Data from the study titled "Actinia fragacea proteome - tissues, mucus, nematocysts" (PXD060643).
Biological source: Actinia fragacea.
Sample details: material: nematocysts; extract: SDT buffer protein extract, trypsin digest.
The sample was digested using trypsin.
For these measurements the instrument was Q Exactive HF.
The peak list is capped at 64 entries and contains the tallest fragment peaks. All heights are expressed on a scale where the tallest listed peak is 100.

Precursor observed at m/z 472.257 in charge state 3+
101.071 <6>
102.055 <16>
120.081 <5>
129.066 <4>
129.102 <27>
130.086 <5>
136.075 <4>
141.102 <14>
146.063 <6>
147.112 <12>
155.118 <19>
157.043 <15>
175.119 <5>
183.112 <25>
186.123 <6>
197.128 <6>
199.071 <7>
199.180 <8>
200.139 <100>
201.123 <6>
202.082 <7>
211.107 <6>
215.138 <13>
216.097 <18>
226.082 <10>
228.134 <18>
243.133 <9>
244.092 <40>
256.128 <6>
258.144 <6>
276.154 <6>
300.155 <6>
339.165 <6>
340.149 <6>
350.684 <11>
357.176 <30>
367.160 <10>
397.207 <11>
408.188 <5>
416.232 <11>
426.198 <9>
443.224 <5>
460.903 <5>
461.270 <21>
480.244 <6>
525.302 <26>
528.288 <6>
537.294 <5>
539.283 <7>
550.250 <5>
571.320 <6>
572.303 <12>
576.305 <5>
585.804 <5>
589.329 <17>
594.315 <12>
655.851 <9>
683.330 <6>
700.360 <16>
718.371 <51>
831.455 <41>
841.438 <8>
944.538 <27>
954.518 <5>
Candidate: NINELIEQGKEK (confidence 99%)
Bond coverage: 9 of 11; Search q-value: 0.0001; Protein: Large ribosomal subunit protein P2 (LOC116290375, A0A6P8HDX6); Neutral mass: 1413.749 Da; Order not fixed by the main ion series: N1-I2, G9-K10
Peak labels:
  101.071 imm Q
  102.055 imm E
  129.102 y1-H2O
  130.086 y1-NH3
  147.112 y1
  186.123 internal-GK
  200.139 a2
  211.107 b2-NH3
  215.138 internal-EL-CO
  216.097 internal-NE-CO
  226.082 internal-NE-H2O
  228.134 b2
  243.133 internal-EL
  244.092 internal-NE
  258.144 y2-H2O
  276.154 y2
  339.165 internal-INE-H2O
  350.684 y6-H2O²⁺
  357.176 internal-INE
  416.232 y7²⁺
  443.224 internal-EQGK
  461.270 y4
  528.288 y9-H2O²⁺
  537.294 y9²⁺
  571.320 y5-H2O
  572.303 y5-NH3
  585.804 y10-NH3²⁺
  589.329 y5
  594.315 y10²⁺
  700.360 y6-H2O
  718.371 y6
  831.455 y7
  944.538 y8